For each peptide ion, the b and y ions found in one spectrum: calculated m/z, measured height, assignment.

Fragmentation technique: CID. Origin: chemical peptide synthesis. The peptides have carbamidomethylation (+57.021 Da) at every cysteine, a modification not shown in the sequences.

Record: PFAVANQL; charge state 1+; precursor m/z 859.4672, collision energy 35
245.13 4 b2
260.16 2 y2
316.17 23 b3
374.20 6 y3
415.23 30 b4
445.24 9 y4
486.27 47 b5
544.31 18 y5
600.31 43 b6
615.35 13 y6
728.37 100 b7
762.41 2 y7

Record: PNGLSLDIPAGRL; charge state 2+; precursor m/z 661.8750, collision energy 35
212.10 4 b2
269.12 9 b3
345.22 3 y3
382.21 12 b4
416.26 3 y4
469.24 3 b5
513.31 100 y5
527.82 1 y10++
582.32 8 b6
596.33 20 b12++
613.35 2 y12++
626.40 41 y6
697.35 22 b7
741.43 40 y7
810.44 21 b8
854.51 22 y8
941.54 57 y9
978.53 2 b10
1054.63 6 y10
1111.65 17 y11
1191.65 2 b12
1225.69 3 y12

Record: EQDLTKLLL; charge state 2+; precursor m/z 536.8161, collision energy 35
245.19 5 y2
358.27 100 y3
373.14 2 b3
408.27 5 y7++
414.73 5 b7++
471.27 72 b8++
472.29 20 y8++
486.36 3 y4
700.50 5 y6
815.52 3 y7
828.45 3 b7
941.53 2 b8

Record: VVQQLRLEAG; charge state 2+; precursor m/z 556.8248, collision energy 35
199.14 6 b2
273.16 2 y5++
276.12 3 y3
327.20 12 b3
329.70 2 y6++
362.73 5 b6++
389.20 10 y4
393.73 2 y7++
419.27 5 b7++
455.26 14 b4
457.76 46 y8++
483.79 59 b8++
507.29 23 y9++
519.31 100 b9++
545.30 36 y5
568.35 13 b5
658.39 21 y6
724.45 26 b6
786.45 38 y7
837.53 15 b7
914.51 26 y8
966.57 41 b8
1013.57 2 y9

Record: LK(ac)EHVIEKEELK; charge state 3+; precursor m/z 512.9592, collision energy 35
147.11 1 y1
260.20 16 y2
275.65 2 b4++
284.20 17 b2
323.69 4 y5++
325.19 12 b5++
381.73 5 b6++
388.21 2 y6++
389.24 5 y3
413.24 6 b3
444.76 17 y7++
446.25 7 b7++
494.29 23 y8++
518.28 3 y4
550.30 21 b4
562.82 14 y9++
574.82 10 b9++
627.34 100 y10++
639.34 39 b10++
646.38 10 y5
649.37 21 b5
695.88 17 b11++
712.39 68 y11++
762.45 9 b6
775.42 18 y6
888.50 14 y7
891.49 11 b7
987.57 4 y8